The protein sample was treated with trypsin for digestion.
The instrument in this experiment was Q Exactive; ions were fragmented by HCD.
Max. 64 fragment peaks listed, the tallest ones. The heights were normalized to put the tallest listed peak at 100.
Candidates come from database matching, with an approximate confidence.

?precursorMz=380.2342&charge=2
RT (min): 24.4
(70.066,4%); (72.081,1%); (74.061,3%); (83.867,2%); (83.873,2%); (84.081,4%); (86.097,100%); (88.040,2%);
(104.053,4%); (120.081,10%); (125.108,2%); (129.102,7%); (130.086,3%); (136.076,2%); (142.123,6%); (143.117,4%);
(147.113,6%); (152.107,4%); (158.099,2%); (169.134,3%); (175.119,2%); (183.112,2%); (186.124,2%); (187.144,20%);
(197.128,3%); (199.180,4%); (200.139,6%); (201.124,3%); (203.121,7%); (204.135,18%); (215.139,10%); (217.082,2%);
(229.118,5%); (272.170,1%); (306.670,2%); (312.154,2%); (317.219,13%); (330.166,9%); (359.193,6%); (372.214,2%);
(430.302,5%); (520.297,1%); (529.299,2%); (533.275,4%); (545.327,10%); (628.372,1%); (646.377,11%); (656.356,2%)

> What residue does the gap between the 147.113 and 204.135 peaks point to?
The spacing of 57.022 matches glycine (G), whose residue mass is 57.021.

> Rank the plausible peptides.
LTDIIGK (confidence 99%)

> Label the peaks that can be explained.
74.061 Imm-T, 84.081 Imm-K-NH3, 86.097 Imm-L/I, 88.040 Imm-D, 129.102 y(1)-H2O+, 130.086 y(1)-NH3+, 147.113 y(1)+, 186.124 y(2)-H2O+, 187.144 a(2)+, 197.128 b(2)-H2O+, 201.124 int(DI-CO), 204.135 y(2)+, 215.139 b(2)+, 217.082 int(TD), 229.118 int(DI), 312.154 b(3)-H2O+, 317.219 y(3)+, 330.166 b(3)+, 430.302 y(4)+, 545.327 y(5)+, 628.372 y(6)-H2O+, 646.377 y(6)+

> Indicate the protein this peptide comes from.
Acetyl-CoA carboxylase (PSYICH_LOCUS350, A0A9P0CJ11), residues 1851 to 1857.